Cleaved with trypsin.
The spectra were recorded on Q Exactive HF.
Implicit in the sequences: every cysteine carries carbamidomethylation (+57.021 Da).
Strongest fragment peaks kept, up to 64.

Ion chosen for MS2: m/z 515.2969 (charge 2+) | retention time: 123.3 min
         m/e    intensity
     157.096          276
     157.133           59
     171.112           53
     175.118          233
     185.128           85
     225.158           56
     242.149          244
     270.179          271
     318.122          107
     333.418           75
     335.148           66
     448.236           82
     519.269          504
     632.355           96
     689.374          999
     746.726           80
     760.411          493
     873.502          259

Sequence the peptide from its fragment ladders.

Neutral mass 1028.579 Da (precursor m/z 515.2969, 2+).

Beginning at water plus a proton (19.018), read the y ions from the C-terminus:
y1 175.118: +156.100 = R
y2 335.148: +160.030 = C(+57.02)
y3 448.236: +113.088 = L/I
y4 519.269: +71.033 = A
y5 632.355: +113.086 = L/I
y6 689.374: +57.019 = G
y7 760.411: +71.037 = A
y8 873.502: +113.091 = L/I
The gap from the last y ion to the whole peptide (MH+) is 156.08, which corresponds to a gap consistent with R, or G + V

The b series goes from the N-terminus, and its starting value is a proton (1.007):
b(n) 157.096: +156.089 = a gap consistent with R, or G + V
b(n) 270.179: +113.083 = L/I

The steps fix [156.089 Da]LAGLALCR, where a mass stands for residues that they leave open. Read L as L or I.

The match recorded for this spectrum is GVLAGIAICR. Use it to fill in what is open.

156.089: GV, 156.090 by calculation
Its calculated mass is 1028.580 Da, and the precursor gives 1028.579.

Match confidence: secure, 99%
Ion assignments: [(157.096, "b2"), (157.133, "int. LA-CO"), (171.112, "int. GI"), (175.118, "y1"), (185.128, "int. LA"), (242.149, "int. LAG"), (270.179, "b3"), (318.122, "y2-NH3"), (335.148, "y2"), (448.236, "y3"), (519.269, "y4"), (632.355, "y5"), (689.374, "y6"), (760.411, "y7"), (873.502, "y8")]